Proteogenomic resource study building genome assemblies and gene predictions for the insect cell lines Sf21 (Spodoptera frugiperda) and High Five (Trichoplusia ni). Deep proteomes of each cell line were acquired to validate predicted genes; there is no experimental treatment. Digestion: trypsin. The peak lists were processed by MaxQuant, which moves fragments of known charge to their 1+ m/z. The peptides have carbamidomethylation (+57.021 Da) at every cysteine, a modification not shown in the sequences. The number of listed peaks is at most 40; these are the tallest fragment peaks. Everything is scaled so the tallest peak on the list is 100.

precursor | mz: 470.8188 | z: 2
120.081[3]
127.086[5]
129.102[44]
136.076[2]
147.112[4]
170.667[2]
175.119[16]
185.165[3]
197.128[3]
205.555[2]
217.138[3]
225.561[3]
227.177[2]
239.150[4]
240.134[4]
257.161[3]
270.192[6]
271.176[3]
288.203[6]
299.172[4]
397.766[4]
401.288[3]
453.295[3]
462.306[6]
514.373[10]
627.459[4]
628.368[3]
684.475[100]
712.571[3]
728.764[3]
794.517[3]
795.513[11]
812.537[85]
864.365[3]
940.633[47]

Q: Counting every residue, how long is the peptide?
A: The peptide is 8 residues long.

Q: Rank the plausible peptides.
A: {"KQGLLLIR": "confident"}

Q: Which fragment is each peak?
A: y1 = 175.12; int(LL) = 227.18; b2-H2O = 239.15; b2-NH3 = 240.13; b2 = 257.16; y2-H2O = 270.19; y2-NH3 = 271.18; y2 = 288.20; int(QGL) = 299.17; y3 = 401.29; p-NH3^2+ = 462.31; y4 = 514.37; y5 = 627.46; y6 = 684.48; y7-NH3 = 795.51; y7 = 812.54; p = 940.63

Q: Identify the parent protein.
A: Leucine-rich PPR motif-containing protein, mitochondrial (LOC118271969, A0A9R0EXM1, Spodoptera frugiperda), residues 124 to 131 (shared; other genes: 2).